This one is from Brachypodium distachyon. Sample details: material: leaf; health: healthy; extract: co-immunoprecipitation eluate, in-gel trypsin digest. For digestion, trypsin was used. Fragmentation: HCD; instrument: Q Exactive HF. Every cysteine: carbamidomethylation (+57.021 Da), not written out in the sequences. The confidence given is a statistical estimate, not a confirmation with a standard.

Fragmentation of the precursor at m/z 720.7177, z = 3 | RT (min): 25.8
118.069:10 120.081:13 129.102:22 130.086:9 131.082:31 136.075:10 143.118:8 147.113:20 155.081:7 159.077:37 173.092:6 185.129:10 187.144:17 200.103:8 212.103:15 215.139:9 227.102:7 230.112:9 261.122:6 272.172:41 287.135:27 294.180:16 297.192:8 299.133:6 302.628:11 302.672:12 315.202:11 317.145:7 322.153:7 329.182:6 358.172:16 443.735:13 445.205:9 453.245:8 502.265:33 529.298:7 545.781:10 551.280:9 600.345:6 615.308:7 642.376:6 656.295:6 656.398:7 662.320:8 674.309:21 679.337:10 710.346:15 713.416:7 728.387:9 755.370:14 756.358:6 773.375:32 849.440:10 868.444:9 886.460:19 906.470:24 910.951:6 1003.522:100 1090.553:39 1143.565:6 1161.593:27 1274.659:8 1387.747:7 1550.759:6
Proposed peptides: {"SAQASSAAVLLASPGGIQQEFK": "99%"}
PTMs: none | Molecular formula: C94H154N26O32 | Theoretical neutral mass: 2159.1222 Da | Precursor error: +4.2 ppm | Share of listed intensity explained: 73% | Cleavages seen: 16 of 21 | Protein: Cytosol aminopeptidase domain-containing protein (LOC112272028, I1IDF4) | Neutral mass: 2159.131 Da | Stretches of unproven order: S1-A2, S6-A8, G16-I17, Q19-E20
Fragment assignments:
118.069 10 unassigned
120.081 13 imm. F
129.102 22 y1-H2O
130.086 9 y1-NH3
131.082 31 a2
136.075 10 unassigned
143.118 8 unassigned
147.113 20 y1
155.081 7 int PG
159.077 37 b2
173.092 6 unassigned
185.129 10 int LA
187.144 17 unassigned
200.103 8 int AQ
212.103 15 int PGG
215.139 9 unassigned
227.102 7 unassigned
230.112 9 int SAA
261.122 6 unassigned
272.172 41 unassigned
287.135 27 b3
294.180 16 y2
297.192 8 unassigned
299.133 6 int SPGG
302.628 11 unassigned
302.672 12 unassigned
315.202 11 unassigned
317.145 7 int ASSA
322.153 7 unassigned
329.182 6 int SAAV
358.172 16 b4
443.735 13 unassigned
445.205 9 b5
453.245 8 int PGGIQ
502.265 33 y9 2+
529.298 7 unassigned
545.781 10 y10 2+
551.280 9 y4
600.345 6 unassigned
615.308 7 unassigned
642.376 6 unassigned
656.295 6 b8-H2O
656.398 7 unassigned
662.320 8 y5-NH3
674.309 21 b8
679.337 10 y5
710.346 15 unassigned
713.416 7 unassigned
728.387 9 unassigned
755.370 14 b9-H2O
756.358 6 b9-NH3
773.375 32 b9
849.440 10 y7
868.444 9 b10-H2O
886.460 19 b10
906.470 24 y8
910.951 6 unassigned
1003.522 100 y9
1090.553 39 y10
1143.565 6 y11-H2O
1161.593 27 y11
1274.659 8 y12
1387.747 7 y13
1550.759 6 unassigned